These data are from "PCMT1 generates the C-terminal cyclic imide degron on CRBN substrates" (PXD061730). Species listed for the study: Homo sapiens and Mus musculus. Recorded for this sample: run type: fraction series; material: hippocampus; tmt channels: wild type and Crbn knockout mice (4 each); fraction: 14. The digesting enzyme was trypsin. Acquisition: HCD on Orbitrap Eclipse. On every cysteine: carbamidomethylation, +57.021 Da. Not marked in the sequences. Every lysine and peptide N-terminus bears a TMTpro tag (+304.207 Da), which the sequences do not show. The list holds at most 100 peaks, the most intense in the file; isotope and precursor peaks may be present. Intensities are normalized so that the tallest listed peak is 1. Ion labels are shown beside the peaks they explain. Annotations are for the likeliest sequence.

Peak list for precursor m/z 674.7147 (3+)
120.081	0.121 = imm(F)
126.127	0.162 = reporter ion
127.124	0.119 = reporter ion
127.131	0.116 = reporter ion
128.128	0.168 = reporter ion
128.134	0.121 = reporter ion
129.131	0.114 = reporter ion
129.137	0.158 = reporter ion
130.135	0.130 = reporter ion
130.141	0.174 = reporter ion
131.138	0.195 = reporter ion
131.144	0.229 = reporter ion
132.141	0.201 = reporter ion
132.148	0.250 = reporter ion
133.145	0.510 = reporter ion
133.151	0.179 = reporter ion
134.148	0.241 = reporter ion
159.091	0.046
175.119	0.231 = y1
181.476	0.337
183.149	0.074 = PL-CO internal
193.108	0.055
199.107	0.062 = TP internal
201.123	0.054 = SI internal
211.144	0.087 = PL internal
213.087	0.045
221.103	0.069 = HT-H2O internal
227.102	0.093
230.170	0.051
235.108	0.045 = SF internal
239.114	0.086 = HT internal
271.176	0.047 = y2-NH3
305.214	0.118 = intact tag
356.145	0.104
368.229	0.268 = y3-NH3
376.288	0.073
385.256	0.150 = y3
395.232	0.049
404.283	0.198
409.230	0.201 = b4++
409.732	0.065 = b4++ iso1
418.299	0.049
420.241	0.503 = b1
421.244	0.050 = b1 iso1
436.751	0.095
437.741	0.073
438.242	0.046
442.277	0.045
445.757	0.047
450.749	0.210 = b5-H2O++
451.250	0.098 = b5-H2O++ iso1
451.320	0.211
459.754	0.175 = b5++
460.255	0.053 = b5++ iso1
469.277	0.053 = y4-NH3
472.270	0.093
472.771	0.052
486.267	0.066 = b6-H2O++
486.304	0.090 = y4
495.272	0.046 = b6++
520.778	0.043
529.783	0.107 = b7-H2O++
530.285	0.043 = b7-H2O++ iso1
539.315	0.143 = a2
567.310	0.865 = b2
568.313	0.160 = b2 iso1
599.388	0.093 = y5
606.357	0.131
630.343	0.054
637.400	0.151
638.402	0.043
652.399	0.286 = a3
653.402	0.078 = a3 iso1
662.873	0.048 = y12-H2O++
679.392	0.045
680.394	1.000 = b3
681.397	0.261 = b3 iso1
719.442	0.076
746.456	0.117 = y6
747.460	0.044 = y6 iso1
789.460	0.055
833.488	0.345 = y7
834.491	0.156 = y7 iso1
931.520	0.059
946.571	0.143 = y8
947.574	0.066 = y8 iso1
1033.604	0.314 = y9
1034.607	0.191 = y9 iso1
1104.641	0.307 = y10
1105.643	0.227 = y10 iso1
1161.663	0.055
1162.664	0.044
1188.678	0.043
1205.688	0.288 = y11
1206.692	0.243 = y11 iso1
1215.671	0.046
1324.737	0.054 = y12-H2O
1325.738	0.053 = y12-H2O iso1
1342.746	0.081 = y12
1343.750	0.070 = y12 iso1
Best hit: DFIHTASISFLTPLR
How sure: 50%
Alternative assignments: DFIHTASLSFLTPLR (50%)
The I/L forms fit the peaks equally well.
Precursor neutral mass: 2021.122 Da